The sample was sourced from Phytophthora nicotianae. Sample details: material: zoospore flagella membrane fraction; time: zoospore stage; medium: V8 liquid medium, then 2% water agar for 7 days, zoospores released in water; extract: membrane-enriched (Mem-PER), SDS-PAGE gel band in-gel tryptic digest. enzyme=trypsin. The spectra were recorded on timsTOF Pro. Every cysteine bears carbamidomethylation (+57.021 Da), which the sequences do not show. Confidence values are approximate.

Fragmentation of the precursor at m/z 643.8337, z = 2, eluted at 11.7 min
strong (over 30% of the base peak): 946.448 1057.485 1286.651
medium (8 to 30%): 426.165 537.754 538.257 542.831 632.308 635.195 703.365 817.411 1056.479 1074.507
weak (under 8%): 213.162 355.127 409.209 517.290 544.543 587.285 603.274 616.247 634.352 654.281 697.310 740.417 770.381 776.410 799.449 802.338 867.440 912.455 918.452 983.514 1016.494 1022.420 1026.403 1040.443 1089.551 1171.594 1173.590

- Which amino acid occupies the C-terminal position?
  K = lysine.

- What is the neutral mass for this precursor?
  Neutral mass: 1285.653 Da; formula: (m/z − 1.00728) × 2.

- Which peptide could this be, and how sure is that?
  * LVQENADLEQK [high]

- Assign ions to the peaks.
  y(8)+ = 946.448; y(9)-NH3+ = 1057.485; y(9)+ = 1074.507; y(7)+ = 817.411; y(6)+ = 703.365; y(9)-H2O+ = 1056.479; y(9)++ = 537.754; y(10)++ = 587.285; y(7)++ = 409.209; b(7)+ = 770.381; y(10)+ = 1173.590; y(4)+ = 517.290; b(2)+ = 213.162

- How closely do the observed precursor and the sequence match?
  theoretical_mz=643.8330; error=+1.1 ppm.

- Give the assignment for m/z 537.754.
  Ion y(9)++ is the peak at m/z 537.754: the last 9 residues (QENADLEQK), charge 2+.

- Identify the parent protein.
  Endoplasmic reticulum transmembrane protein (AM587_10005002, A0A0W8DXR7), residues 176 to 186; number of other genes with the same peptide: 1.